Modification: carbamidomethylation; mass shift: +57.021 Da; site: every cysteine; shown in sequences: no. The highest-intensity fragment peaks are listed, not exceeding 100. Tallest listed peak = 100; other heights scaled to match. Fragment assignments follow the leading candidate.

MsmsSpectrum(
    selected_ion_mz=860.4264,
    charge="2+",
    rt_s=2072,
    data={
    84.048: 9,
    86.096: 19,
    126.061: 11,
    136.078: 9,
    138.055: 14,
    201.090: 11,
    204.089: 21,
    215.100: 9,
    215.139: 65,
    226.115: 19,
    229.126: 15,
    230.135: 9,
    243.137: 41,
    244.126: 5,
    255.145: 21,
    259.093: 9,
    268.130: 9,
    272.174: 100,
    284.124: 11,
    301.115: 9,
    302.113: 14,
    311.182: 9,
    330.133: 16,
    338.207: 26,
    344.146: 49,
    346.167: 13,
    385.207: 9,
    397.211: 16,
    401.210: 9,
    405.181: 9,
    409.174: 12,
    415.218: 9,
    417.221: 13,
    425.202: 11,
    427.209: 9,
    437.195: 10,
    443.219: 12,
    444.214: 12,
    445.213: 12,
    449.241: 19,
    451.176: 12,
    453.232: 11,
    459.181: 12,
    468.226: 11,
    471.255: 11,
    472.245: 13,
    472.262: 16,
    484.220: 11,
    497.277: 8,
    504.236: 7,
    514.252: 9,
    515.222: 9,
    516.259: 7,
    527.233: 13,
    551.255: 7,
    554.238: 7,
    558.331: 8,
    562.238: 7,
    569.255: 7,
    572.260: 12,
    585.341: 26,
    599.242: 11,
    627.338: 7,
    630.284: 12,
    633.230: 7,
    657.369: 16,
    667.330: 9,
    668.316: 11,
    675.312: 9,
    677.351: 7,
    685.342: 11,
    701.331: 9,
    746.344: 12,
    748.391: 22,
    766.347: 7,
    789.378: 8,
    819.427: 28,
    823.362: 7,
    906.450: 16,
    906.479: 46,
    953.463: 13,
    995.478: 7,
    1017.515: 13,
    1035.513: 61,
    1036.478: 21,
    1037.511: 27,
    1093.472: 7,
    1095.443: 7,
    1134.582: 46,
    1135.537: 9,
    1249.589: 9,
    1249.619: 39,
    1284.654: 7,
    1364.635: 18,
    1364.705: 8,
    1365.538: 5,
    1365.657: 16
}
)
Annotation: 272.17 [y2 +PR], 401.21 [y3 +E], 472.25 [y4 +A], 585.34 [y5 +I], 748.39 [y6 +Y], 819.43 [y7 +A], 906.48 [y8 +S], 1035.51 [y9 +E], 1134.58 [y10 +V], 1249.62 [y11 +D], 1364.64 [y12 +D], 243.14 [b2 +EI], 685.34 [b6], 1135.54 [b10], 255.15 [y2-NH3], 1017.52 [y9-H2O], 338.21 [b3-H2O], 453.23 [b4-H2O], 667.33 [b6-H2O], 215.14 [a2], 330.13 [int DDV], 344.15 [int LDD], 86.10 [Imm-L/I], 136.08 [Imm-Y]
Assignment: EILDDVESAYIAEPR, almost certain
Monoisotopic mass: 1718.8363 Da | Precursor mass error: +1.1 ppm | Share of listed intensity explained: 47% | Cleavages seen: 12 of 14 | Measured neutral mass: 1718.838 Da | Residues whose order the peaks leave open: E1-I2, P14-R15

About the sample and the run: Species of origin: Schistosoma haematobium. Adult/egg ES from 72 h serum-free Basch culture, tegument by freeze/thaw/vortex, SEA by urea/SDS lysis; OFFGEL fractionation (24 fractions) or in-solution trypsin digest; C18 nanoLC, TripleTOF 5600 DDA (IDA, top 20). Sample details: run type: fraction series; strain: Egyptian strain; extract: OFFGEL fraction, trypsin digest; fraction: 2. Proteolytic enzyme: trypsin. Data were collected on TripleTOF 5600.